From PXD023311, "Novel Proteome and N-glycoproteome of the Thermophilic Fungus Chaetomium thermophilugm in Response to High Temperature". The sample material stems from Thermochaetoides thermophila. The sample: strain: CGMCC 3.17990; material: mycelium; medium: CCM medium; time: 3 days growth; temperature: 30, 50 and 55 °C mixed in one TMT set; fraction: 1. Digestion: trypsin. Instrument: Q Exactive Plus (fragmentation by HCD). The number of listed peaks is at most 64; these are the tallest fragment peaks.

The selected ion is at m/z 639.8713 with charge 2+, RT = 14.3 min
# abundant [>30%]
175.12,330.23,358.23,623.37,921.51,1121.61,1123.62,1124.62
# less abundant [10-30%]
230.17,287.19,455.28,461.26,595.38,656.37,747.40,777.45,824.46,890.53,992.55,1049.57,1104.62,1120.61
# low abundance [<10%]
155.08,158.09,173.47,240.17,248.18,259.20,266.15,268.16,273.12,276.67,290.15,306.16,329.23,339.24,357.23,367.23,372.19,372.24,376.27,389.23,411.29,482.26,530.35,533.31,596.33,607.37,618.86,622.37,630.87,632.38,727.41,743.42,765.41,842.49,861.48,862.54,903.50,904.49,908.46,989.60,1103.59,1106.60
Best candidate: (+229.16)-GAPPAPGLVDR
Estimated probability: 0.99
Modified residues: a TMT 6/10/11-plex tag on the N-terminus; Formula: C54[13C]4H96N15[15N]O16; Theoretical neutral mass: 1277.7295 Da; Mass error: -1.1 ppm; Matched intensity: 68%; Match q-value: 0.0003; Source protein: Malate synthase (CTHT_0012510, G0S166); Location: 81-91; Neutral mass: 1277.728 Da; Order not fixed by the main ion series: P6-G7
Ions assigned: 921.51 = y9, 358.23 = b2, 175.12 = y1, 623.37 = b5, 330.23 = a2, 824.46 = y8, 230.17 = tag ion, 287.19 = b1, 1104.62 = b10, 461.26 = y9(2+), 656.37 = y6, 777.45 = b7, 595.38 = a5, 890.53 = b8, 992.55 = y10, 455.28 = b3, 482.26 = int. PGLVD, 904.49 = y9-17, 630.87 = prec-18(2+), 273.12 = y2-17, 268.16 = int. PGL, 727.41 = y7, 155.08 = int. PG, 989.60 = b9, 903.50 = y9-18, 259.20 = a1, 367.23 = int. PGLV, 266.15 = int. APP, 372.19 = y3-17, 158.09 = y1-17, 290.15 = y2, 533.31 = int. PPAPGL